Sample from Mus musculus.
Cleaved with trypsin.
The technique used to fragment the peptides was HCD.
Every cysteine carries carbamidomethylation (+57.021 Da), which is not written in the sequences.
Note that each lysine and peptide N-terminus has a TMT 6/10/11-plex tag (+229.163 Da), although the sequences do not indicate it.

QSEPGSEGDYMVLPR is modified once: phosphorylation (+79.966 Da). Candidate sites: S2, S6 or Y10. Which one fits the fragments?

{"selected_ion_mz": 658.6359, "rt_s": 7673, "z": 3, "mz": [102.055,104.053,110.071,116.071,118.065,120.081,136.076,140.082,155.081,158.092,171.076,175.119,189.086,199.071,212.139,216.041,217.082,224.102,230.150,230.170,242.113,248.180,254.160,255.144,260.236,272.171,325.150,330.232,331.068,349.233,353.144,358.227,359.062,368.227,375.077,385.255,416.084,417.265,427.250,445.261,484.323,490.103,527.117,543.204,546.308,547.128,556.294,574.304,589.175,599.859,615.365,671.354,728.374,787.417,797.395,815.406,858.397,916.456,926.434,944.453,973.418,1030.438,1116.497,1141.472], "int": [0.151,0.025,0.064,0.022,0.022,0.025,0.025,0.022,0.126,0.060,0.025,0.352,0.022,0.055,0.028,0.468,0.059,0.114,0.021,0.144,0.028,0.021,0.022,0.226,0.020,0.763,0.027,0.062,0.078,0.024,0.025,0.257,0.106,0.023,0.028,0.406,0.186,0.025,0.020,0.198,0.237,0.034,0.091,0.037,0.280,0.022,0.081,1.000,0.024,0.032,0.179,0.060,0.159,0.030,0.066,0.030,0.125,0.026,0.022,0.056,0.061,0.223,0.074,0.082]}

The modification is assigned to Y10: QSEPGSEGDY[Phospho]MVLPR. For y6 at 858.397, y8 at 1030.438 and b9 at 1116.497, Y10 gives a match and placement on S6 gives none. Supporting ion data: b2 at 445.261, b3 at 574.304 and y8 at 1030.438. Fit: Y10, not S2.

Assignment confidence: 99%
Ions assigned:
E immonium: 102.055
M immonium: 104.053
Y immonium: 136.076
internal PG: 155.081
y1-NH3: 158.092
y1: 175.119
internal SE-CO: 189.086
internal SE-H2O: 199.071
Y(ph) immonium: 216.041
internal SE: 217.082
internal PGS-H2O: 224.102
intact tag: 230.170
internal PGS: 242.113
y2-H2O: 254.160
y2-NH3: 255.144
y2: 272.171
a1: 330.232
internal DY[Phospho]-CO: 331.068
b1: 358.227
internal DY[Phospho]: 359.062
y3-NH3: 368.227
internal Y[Phospho]M: 375.077
y3: 385.255
internal GDY[Phospho]: 416.084
a2: 417.265
b2-H2O: 427.250
b2: 445.261
y4: 484.323
internal DY[Phospho]M: 490.103
internal PGSEGD: 543.204
a3: 546.308
internal GDY[Phospho]M: 547.128
b3-H2O: 556.294
b3: 574.304
internal DY[Phospho]MV: 589.175
y5: 615.365
b4: 671.354
b5: 728.374
a6: 787.417
b6-H2O: 797.395
b6: 815.406
y6: 858.397
a7: 916.456
b7-H2O: 926.434
b7: 944.453
y7: 973.418
y8: 1030.438
b9: 1116.497
y9-H2O: 1141.472